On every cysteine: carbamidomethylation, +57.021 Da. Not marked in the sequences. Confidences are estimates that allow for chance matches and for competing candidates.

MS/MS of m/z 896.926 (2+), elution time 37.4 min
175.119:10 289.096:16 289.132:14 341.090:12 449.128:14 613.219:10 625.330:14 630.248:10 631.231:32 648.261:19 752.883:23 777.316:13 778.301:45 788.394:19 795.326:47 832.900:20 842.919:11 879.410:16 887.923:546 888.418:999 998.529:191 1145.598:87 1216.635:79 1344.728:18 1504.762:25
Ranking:
  QCCKAFPIYSSYLR | firm
Matched intensity: 98% | Neutral mass: 1791.837 Da | Stretches of unproven order: P7-I8, S10-L13
What each peak is:
- y1, 175.12
- b2, 289.10
- int(CK), 289.13
- b3, 449.13
- y5, 625.33
- b5-H2O, 630.25
- b5-NH3, 631.23
- b5, 648.26
- y12^2, 752.88
- b6-H2O, 777.32
- b6-NH3, 778.30
- y6, 788.39
- b6, 795.33
- y13^2, 832.90
- precursor-H2O^2, 887.92
- precursor-NH3^2, 888.42
- y8, 998.53
- y9, 1145.60
- y10, 1216.64
- y11, 1344.73
- y12, 1504.76

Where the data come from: Conditions of this sample: run type: standard. Peptide fragmentation: HCD. Material: synthetic peptides.